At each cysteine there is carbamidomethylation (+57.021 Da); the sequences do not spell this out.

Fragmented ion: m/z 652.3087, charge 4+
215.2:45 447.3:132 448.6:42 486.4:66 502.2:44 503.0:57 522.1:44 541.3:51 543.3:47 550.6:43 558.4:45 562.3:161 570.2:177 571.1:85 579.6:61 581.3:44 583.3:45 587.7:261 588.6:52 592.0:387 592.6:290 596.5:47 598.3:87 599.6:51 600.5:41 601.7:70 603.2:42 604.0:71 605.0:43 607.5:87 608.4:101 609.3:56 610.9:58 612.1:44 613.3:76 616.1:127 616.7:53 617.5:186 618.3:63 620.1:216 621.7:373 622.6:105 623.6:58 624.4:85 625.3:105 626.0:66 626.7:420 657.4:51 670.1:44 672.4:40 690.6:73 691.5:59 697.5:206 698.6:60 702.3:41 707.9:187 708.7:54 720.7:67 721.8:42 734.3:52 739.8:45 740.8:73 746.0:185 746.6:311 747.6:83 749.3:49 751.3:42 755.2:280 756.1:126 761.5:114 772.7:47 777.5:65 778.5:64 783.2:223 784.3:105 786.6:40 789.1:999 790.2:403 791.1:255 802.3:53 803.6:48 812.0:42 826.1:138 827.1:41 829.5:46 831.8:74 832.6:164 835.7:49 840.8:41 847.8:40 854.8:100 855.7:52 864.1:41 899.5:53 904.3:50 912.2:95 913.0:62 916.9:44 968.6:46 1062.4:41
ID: LEKDNAIDKADTCENQAKDANSR
Probability correct: 0.99
Formula: C103H172N34O43S | Error: +0.7 ppm | Explained intensity: 29% | Backbone bonds with an ion: 10 of 22 | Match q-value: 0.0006 | Measured neutral mass: 2605.206 Da
Identified fragments:
- 447.3: y4
- 486.4: b4
- 562.3: y5
- 570.2: y15+++
- 607.5: b11++
- 608.4: y16+++
- 616.1: b16+++
- 690.6: y6
- 697.5: y12++
- 707.9: y19+++
- 746.0: y13-H2O++ or y20+++
- 755.2: y13++
- 761.5: y7
- 789.1: y21+++
- 854.8: y15++
- 899.5: b8
- 912.2: y16++

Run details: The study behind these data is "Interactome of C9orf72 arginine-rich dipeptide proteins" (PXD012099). Sample origin: Drosophila melanogaster. Conditions of this sample: material: brain (adult neurons); genotype: elavGS-driven polyPR (90-100 repeats) with GSTAP tag; treatment: bait: polyPR; extract: tandem affinity purification (GSTAP). The sample was digested using trypsin. MS2 spectra: CID, acquired on LTQ Orbitrap Velos. Fragments were measured at unit resolution, so match them within 0.5 m/z.